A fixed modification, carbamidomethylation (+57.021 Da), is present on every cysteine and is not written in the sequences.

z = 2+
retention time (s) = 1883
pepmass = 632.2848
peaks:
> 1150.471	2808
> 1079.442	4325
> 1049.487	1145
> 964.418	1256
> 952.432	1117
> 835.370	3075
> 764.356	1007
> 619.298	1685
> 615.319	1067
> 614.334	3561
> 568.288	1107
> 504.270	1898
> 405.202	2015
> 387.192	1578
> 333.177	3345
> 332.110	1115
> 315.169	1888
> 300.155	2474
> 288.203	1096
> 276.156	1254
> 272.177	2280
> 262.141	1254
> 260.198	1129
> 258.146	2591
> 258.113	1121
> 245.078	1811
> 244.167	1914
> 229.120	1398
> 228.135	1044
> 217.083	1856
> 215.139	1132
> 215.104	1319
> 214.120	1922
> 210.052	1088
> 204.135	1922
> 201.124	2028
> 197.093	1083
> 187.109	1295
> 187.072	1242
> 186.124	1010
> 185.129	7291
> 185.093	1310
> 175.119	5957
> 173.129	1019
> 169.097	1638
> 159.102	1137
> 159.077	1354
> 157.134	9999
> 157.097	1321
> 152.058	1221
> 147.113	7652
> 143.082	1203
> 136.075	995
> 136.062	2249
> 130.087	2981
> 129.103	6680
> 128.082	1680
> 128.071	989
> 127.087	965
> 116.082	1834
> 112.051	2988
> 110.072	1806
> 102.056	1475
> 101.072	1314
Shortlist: {"LADESEDVEEK": "99%"}
Mods: none
Calculated monoisotopic mass: 1262.5514 Da
Backbone bonds with an ion: 9 of 10
Neutral mass: 1262.555 Da
Residues whose order the peaks leave open: S5-E6
Annotated peaks: 147.113 is y1 | 276.156 is y2 | 405.202 is y3 | 504.270 is y4 | 619.298 is y5 | 835.370 is y7 | 964.418 is y8 | 1079.442 is y9 | 1150.471 is y10 | 185.129 is b2 | 300.155 is b3 | 129.103 is y1-H2O | 130.087 is y1-NH3 | 258.146 is y2-H2O | 387.192 is y3-H2O | 157.134 is a2 | 332.110 is int DES | 102.056 is Imm-E

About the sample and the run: The study covers Caenorhabditis elegans and Homo sapiens. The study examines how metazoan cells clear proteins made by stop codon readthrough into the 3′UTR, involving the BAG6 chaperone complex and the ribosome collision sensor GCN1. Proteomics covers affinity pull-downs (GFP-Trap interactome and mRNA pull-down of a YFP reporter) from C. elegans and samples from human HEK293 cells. The protease here was trypsin. Mass spectrometer Q Exactive HF, fragmentation HCD.